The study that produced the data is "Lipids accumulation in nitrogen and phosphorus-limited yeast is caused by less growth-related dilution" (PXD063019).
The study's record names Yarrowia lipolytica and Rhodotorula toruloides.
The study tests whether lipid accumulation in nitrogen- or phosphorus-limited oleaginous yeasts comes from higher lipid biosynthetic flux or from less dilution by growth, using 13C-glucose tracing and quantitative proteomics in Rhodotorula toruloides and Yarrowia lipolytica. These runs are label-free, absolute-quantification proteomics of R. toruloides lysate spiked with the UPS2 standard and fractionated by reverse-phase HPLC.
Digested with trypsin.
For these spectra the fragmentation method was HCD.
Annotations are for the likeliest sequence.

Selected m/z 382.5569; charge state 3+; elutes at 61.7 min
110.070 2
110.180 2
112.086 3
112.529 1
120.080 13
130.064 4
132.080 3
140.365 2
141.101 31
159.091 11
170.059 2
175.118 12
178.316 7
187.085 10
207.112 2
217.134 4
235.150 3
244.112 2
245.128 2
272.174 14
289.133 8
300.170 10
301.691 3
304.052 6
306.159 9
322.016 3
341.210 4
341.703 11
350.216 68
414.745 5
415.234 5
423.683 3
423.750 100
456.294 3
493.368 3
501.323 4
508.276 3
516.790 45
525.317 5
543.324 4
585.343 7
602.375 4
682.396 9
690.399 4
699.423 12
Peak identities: y1 175.12, y4 501.32, y5 602.38, y5^2+ 301.69, y6 699.42, y6^2+ 350.22, y7^2+ 423.75, y8^2+ 516.79, b2 300.17, y5-NH3 585.34, y6-NH3 682.40, y6-H2O^2+ 341.21, y6-NH3^2+ 341.70, y7-H2O^2+ 414.75, y7-NH3^2+ 415.23, y8-NH3^2+ 508.28, a2 272.17, int FP-CO 217.13, int FP 245.13, int PTGLR 525.32, imm R-NH3 112.09, imm F 120.08, imm W 159.09
Top hit: LWFPTGLRR
Probability: 0.99
Mass error: -1.5 ppm; Matched intensity: 75%; Cleavages seen: 6 of 8; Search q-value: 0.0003; Residues whose order the peaks leave open: G6-R8